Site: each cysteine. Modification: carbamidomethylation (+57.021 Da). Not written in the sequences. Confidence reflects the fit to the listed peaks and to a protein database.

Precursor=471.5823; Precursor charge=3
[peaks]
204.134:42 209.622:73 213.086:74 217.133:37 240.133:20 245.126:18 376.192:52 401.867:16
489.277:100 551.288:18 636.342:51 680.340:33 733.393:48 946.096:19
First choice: KQFFEPFINSR
Posterior probability: 0.99
Calculated monoisotopic mass: 1411.7248 Da
Intensity explained: 57%
Measured neutral mass: 1411.725 Da
Marked peaks:
mz,ion
240.133,b_2-NH3
245.126,y_2-NH3
376.192,y_3
489.277,y_4
551.288,b_4
636.342,y_5
680.340,b_5
733.393,y_6

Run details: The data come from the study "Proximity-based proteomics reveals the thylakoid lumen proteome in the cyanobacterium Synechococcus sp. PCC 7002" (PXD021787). The study's record names Synechococcus sp. and Picosynechococcus sp. PCC 7002. Sample conditions: strain: PCC 7002; material: cells; medium: A+ medium, 37 °C, continuous light; treatment: biotin-phenol 2.5 mM 30 min then H2O2 10 mM 1 min (APEX2 labelling); extract: streptavidin enrichment of biotinylated proteins, on-bead trypsin digest. Peptides were generated by digestion with trypsin. MS used: Q Exactive HF-X. Peaks come from MaxQuant's processed lists, in which most multiply charged fragments are given as 1+.